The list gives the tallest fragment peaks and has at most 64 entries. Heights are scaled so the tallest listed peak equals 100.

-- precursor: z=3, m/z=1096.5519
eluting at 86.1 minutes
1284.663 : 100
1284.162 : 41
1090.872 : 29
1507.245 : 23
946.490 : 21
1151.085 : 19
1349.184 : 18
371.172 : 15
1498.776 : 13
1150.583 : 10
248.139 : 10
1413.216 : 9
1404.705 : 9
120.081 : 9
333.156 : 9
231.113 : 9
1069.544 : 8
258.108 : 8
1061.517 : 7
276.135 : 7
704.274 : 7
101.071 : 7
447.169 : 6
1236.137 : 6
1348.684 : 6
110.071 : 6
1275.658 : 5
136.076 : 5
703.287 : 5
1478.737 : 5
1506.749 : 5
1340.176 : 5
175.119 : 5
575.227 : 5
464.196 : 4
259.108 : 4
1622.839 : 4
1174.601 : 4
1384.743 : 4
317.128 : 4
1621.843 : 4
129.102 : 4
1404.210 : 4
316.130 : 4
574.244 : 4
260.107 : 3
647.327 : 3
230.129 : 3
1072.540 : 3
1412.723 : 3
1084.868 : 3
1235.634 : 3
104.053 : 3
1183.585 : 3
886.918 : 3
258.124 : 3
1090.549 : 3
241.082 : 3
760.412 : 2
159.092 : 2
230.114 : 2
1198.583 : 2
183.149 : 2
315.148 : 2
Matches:
* QFGMQEPGIGVYRPNDNPLIDWLQTWGR (confidence 0.90)
Mods: none; Error: +10.8 ppm; Bonds covered: 16 of 27; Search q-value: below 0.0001; Precursor neutral mass: 3286.634 Da; Residues whose order the peaks leave open: Q1-F2, G8-I9, G10-V11, Y12-D16, P18-L19, Q24-G27
Peak assignments:
101.07 → a1
104.05 → immonium M
120.08 → immonium F
136.08 → immonium Y
159.09 → immonium W
175.12 → y1
230.11 → internal QT
248.14 → a2
258.11 → internal QE
258.12 → b2-H2O
259.11 → b2-NH3
260.11 → internal MQ
276.14 → b2
315.15 → b3-H2O
316.13 → b3-NH3
317.13 → internal GMQ
333.16 → b3
447.17 → b4-NH3
464.20 → b4
574.24 → b5-H2O
575.23 → b5-NH3
647.33 → y5
703.29 → b6-H2O
704.27 → b6-NH3
760.41 → y6
946.49 → y7
1061.52 → y8
1072.54 → y17^2
1090.87 → p-NH3^3
1150.58 → y19^2
1151.09 → y19^2 iso1
1174.60 → y9
1235.63 → y21^2
1236.14 → y21^2 iso1
1275.66 → y22-NH3^2
1284.16 → y22^2
1284.66 → y22^2 iso1
1340.18 → y23-NH3^2
1348.68 → y23^2
1349.18 → y23^2 iso1
1384.74 → y11
1404.21 → y24-NH3^2
1404.71 → y24-NH3^2 iso1
1412.72 → y24^2
1413.22 → y24^2 iso1
1498.78 → y12
1506.75 → y26^2

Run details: Digestion was done with trypsin. Spectra were acquired by HCD fragmentation.